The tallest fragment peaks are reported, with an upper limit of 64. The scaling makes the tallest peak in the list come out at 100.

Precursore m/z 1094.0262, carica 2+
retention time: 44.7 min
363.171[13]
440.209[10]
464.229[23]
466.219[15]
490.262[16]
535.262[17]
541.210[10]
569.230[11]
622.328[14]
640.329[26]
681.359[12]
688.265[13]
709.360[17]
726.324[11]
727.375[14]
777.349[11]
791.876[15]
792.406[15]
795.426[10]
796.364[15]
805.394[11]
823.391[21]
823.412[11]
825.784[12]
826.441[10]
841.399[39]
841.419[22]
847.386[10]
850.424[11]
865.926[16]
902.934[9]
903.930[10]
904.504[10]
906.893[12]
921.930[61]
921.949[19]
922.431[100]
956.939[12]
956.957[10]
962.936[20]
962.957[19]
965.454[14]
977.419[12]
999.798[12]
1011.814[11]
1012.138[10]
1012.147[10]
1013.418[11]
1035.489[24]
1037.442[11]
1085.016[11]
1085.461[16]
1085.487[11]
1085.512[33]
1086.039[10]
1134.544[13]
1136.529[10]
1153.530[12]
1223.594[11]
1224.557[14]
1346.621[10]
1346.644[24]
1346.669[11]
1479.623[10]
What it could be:
1. VYLYTSNPDVASGDGIAMASR	highly likely
Elemental formula: C94H147N25O33S | Calculated mass: 2186.0314 Da | Share of listed intensity explained: 28% | Cleavages seen: 9 of 20 | Source protein: L-aspartate oxidase (NEF87_003737, A0ABY6HYQ4) | Location: 195-215 | Species: Candidatus Lokiarchaeum | Observed mass: 2186.038 Da
Interpreted peaks: 464.229 (y_4) | 535.262 (y_5 +A) | 1035.489 (y_11) | 1134.544 (y_12 +V) | 1346.644 (y_14 +PD) | 962.957 (y_19 2+) | 640.329 (b_5) | 727.375 (b_6 +S) | 841.419 (b_7 +N) | 1223.594 (b_11) | 622.328 (b_5-H2O) | 709.360 (b_6-H2O) | 823.391 (b_7-H2O) | 1085.016 (precursor-H2O 2+) | 1085.512 (precursor-NH3 2+)

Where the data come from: The sample was sourced from Candidatus Lokiarchaeum ossiferum. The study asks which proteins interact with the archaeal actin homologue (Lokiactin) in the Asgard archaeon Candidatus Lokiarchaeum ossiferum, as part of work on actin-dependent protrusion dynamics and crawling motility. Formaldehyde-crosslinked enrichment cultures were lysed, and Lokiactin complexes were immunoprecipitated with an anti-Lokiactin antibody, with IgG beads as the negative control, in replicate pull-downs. Recorded for this sample: material: formaldehyde-crosslinked cell lysate; treatment: anti-Lokiactin antibody pull-down; extract: immunoprecipitation, on-bead digest. Digestion protease: trypsin. The instrument used was timsTOF HT.